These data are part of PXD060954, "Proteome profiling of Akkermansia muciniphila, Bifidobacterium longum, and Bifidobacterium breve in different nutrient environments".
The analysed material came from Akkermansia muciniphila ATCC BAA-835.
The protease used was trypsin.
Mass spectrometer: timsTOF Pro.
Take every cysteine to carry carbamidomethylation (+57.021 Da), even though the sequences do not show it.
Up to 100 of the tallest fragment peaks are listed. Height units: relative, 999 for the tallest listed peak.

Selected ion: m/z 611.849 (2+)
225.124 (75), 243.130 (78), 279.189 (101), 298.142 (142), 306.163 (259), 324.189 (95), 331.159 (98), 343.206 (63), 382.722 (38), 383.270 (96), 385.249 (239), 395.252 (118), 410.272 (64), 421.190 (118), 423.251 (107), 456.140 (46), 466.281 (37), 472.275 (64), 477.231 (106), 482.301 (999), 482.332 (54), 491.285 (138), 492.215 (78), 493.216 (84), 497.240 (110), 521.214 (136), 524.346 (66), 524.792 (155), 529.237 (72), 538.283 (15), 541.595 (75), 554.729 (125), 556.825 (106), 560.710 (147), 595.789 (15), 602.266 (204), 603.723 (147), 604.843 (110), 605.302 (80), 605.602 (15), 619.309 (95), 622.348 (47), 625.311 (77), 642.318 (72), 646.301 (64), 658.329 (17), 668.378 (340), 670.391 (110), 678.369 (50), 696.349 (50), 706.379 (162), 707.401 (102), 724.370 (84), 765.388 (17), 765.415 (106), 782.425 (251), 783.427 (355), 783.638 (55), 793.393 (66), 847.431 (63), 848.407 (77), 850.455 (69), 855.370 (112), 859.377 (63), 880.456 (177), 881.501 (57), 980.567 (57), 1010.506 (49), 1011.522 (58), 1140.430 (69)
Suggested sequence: ELVVNWPPLR
Match confidence: near certain, 99%
Chemical formula: C58H91N15O14
Calculated mass: 1221.6870 Da
Matched intensity: 30%
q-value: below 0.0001
Matched peaks: 385.25: y_3, 482.30: y_4, 668.38: y_5, 782.43: y_6, 980.57: y_8, 243.13: b_2, 765.39: y_6-NH3, 225.12: b_2-H2O, 324.19: b_3-H2O, 423.25: b_4-H2O, 538.28: b_5-NH3, 497.24: internal VNWP